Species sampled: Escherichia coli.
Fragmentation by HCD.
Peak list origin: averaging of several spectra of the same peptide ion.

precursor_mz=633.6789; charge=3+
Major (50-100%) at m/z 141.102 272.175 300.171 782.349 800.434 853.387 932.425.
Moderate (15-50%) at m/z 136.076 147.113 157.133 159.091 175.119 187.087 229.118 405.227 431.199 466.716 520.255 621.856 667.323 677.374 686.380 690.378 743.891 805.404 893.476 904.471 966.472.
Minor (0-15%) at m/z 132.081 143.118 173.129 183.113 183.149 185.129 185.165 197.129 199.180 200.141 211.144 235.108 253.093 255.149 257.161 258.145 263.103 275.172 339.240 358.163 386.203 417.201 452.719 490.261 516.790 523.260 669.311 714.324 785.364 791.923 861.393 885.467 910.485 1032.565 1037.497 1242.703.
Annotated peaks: 147.113 -> y1+; 159.091 -> Imm-W; 183.149 -> int PL-CO; 211.144 -> int PL; 229.118 -> int LD; 257.161 -> y2-H2O+; 258.145 -> y2-NH3+; 272.175 -> a2+; 275.172 -> y2+; 300.171 -> b2+; 339.240 -> int PLK; 358.163 -> int LDE; 386.203 -> y3-NH3+; 490.261 -> y4+; 516.790 -> y9++; 621.856 -> y11++; 677.374 -> y12-H2O++; 686.380 -> y12++; 690.378 -> y6+; 743.891 -> y13++; 791.923 -> y14-NH3++; 800.434 -> y14++; 805.404 -> y7+; 893.476 -> y15++; 904.471 -> y8+; 1032.565 -> y9+; 1242.703 -> y11+
Candidate: LWLDEPLKVDSISQQK, probability 0.80 or LWLDEPLKVDSLSQQK, probability 0.15